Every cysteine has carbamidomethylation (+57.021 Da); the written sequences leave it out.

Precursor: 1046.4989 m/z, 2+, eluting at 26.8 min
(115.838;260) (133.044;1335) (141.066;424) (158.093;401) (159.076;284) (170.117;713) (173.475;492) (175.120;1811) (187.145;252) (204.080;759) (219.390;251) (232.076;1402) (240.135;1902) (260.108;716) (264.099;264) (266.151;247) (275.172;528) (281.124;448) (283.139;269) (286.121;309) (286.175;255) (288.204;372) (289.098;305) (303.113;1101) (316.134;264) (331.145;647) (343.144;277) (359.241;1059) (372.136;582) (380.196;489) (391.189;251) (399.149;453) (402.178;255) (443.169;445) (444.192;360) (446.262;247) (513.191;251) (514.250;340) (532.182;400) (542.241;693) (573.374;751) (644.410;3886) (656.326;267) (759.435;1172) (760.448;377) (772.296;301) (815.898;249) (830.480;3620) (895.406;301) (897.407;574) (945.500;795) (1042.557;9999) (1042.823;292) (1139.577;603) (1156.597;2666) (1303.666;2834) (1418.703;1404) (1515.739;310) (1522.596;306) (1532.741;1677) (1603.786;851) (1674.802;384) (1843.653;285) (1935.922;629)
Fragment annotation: {"175.120": "y1 +R", "288.204": "y2 +L", "359.241": "y3 +A", "573.374": "y4 +K(+86.04)", "644.410": "y5 +A", "759.435": "y6 +D", "830.480": "y7 +A", "945.500": "y8 +D", "1042.557": "y9 +P", "1156.597": "y10 +N", "1303.666": "y11 +F", "1418.703": "y12 +D", "1532.741": "y13 +N", "1603.786": "y14 +A", "1674.802": "y15 +A", "159.076": "b2 +GT", "158.093": "y1-17", "1139.577": "y10-17", "141.066": "b2-18", "240.135": "b3-18", "542.241": "b6-18", "772.296": "b8-17", "204.080": "int. CA-28", "232.076": "int. CA", "260.108": "int. VC", "286.175": "int. AK(+86.04)", "303.113": "int. CAA", "331.145": "int. VCA", "133.044": "Imm-C(cam)"}
Peptide: GTVCAANDFNPDADAK(+86.04)ALR 0.90
Modified residues: hydroxyisobutyrylation on K16; Chemical formula: C87H138N26O32S; Theoretical neutral mass: 2090.9691 Da; Precursor error: +6.8 ppm; Share of listed intensity explained: 78%; Bonds covered: 16 of 18; Residues whose order the peaks leave open: G1-T2, V3-C4

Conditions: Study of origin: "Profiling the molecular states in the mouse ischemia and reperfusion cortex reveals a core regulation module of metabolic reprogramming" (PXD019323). Sample organism: Mus musculus. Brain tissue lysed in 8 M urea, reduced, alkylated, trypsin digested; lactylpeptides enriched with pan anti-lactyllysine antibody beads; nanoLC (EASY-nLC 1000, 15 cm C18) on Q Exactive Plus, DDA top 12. The proteins underwent trypsin digestion. These are HCD spectra acquired on Q Exactive Plus.